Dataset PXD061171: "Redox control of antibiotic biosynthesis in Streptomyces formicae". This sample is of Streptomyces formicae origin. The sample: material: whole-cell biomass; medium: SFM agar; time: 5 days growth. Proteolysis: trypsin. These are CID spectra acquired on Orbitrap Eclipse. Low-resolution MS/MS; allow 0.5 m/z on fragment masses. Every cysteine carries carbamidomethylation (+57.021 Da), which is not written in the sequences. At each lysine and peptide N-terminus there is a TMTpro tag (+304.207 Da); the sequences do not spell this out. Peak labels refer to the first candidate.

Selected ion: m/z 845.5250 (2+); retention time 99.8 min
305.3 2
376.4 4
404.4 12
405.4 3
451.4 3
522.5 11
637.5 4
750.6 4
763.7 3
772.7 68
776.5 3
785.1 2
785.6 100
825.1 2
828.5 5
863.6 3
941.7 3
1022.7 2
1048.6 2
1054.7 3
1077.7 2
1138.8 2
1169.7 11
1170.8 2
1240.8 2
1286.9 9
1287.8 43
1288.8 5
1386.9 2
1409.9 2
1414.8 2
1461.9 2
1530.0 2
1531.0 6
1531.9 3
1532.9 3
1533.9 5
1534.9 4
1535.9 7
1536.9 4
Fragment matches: 404.4: b1, 1286.9: y10, 376.4: a1, 1386.9: b9, 1022.7: b6-NH3, 1138.8: b7
Interpretation: VLRRLPVFTER - high
Chemical formula: C71[13C]7H133N21[15N]2O18
Monoisotopic mass: 1689.0374 Da
Explained intensity: 8%
Bonds covered: 3 of 10
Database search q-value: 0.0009
Source protein: NACHT domain-containing protein (KY5_5714c, A0A291QGJ9)
Observed mass: 1689.035 Da